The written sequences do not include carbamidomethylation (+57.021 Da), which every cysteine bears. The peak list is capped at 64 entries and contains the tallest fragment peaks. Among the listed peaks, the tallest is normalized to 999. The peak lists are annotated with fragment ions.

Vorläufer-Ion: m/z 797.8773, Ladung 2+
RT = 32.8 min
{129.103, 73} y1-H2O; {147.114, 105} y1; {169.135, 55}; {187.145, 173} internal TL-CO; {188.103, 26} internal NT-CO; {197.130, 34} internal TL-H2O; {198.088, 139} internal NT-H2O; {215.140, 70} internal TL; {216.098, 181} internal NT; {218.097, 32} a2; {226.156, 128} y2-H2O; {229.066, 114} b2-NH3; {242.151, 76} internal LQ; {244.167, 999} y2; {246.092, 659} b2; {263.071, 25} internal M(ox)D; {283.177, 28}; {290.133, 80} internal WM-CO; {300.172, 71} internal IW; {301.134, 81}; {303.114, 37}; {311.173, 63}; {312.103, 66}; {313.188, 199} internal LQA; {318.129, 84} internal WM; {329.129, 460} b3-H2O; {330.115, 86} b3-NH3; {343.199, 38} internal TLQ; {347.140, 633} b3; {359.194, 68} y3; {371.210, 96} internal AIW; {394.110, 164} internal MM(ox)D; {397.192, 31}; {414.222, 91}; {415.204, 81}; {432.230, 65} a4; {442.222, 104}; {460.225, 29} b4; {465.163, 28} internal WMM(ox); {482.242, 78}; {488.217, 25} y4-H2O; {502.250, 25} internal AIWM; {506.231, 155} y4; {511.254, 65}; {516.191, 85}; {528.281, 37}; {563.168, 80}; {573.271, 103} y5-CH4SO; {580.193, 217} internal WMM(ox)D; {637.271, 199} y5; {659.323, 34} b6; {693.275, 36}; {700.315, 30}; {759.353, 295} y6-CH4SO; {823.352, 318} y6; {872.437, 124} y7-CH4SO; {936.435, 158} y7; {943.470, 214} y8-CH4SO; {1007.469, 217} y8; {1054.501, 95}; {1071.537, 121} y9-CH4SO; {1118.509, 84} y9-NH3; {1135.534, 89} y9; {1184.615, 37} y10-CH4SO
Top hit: MNTLQAIWMM(ox)DPK
Estimated confidence: 98%
Modifications: oxidation on M10
Chemical formula: C69H111N17O20S3
Theoretical neutral mass: 1593.7353 Da
Bond coverage: 11 of 12
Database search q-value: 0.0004
Protein match: Heat shock protein 75 kDa, mitochondrial (TRAP1, Q12931)
Measured neutral mass: 1593.740 Da
Order taken from the database: M1-N2

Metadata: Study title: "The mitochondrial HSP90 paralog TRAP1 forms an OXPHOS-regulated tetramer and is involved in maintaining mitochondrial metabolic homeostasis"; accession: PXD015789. Species: Homo sapiens. Conditions of this sample: strain: HEK293T; material: mitochondrial lysate pull-down; treatment: bait: TRAP1 ΔStrap (hyperactive ATPase). Peptides were produced with trypsin as the protease. Instrument: Q Exactive; fragmentation: HCD.